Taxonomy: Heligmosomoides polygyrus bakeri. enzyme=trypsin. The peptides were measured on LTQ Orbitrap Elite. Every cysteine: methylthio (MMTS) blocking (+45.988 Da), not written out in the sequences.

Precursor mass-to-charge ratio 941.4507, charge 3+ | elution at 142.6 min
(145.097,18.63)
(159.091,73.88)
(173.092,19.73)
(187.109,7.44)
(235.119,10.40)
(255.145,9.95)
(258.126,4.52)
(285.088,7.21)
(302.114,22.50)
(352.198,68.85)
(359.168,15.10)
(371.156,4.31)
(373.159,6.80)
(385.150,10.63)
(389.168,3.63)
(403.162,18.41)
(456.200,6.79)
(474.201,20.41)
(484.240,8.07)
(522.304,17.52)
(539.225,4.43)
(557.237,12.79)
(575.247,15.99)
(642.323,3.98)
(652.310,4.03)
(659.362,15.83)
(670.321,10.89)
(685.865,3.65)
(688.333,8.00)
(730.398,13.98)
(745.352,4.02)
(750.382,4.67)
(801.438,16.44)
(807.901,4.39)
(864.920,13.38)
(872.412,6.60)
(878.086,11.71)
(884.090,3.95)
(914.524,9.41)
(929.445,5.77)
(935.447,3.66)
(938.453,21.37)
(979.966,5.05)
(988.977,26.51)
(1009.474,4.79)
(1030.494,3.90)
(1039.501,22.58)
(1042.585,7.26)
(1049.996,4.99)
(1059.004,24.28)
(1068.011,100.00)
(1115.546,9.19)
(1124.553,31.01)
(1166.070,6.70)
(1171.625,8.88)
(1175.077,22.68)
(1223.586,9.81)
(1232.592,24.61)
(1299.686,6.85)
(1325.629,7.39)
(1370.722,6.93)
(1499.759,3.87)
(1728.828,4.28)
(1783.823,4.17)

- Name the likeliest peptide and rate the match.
  TAWDTLGTTFNDEAQQ(deam)QLAAHGLPHV [0.90]

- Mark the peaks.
  * 145.097 = a(2)
* 159.091 = imm W
* 173.092 = b(2)
* 235.119 = internal PH
* 255.145 = y(2)
* 258.126 = internal AW
* 302.114 = internal WD
* 352.198 = y(3)
* 359.168 = b(3)
* 385.150 = internal WDT-H2O
* 403.162 = internal WDT
* 474.201 = b(4)
* 522.304 = y(5)
* 557.237 = b(5)-H2O
* 575.247 = b(5)
* 659.362 = y(6)
* 670.321 = b(6)-H2O
* 685.865 = y(13)^2+
* 688.333 = b(6)
* 730.398 = y(7)
* 745.352 = b(7)
* 750.382 = y(14)^2+
* 801.438 = y(8)
* 807.901 = y(15)^2+
* 864.920 = y(16)^2+
* 884.090 = y(24)^3+
* 914.524 = y(9)
* 929.445 = b(9)-H2O
* 935.447 = prec-H2O^3+
* 938.453 = y(17)^2+
* 979.966 = y(18)-H2O^2+
* 988.977 = y(18)^2+
* 1030.494 = y(19)-H2O^2+
* 1039.501 = y(19)^2+
* 1042.585 = y(10)
* 1059.004 = y(20)-H2O^2+
* 1068.011 = y(20)^2+
* 1115.546 = y(21)-H2O^2+
* 1124.553 = y(21)^2+
* 1166.070 = y(22)-H2O^2+
* 1171.625 = y(11)
* 1175.077 = y(22)^2+
* 1223.586 = y(23)-H2O^2+
* 1232.592 = y(23)^2+
* 1299.686 = y(12)
* 1325.629 = y(24)^2+
* 1370.722 = y(13)
* 1499.759 = y(14)
* 1728.828 = y(16)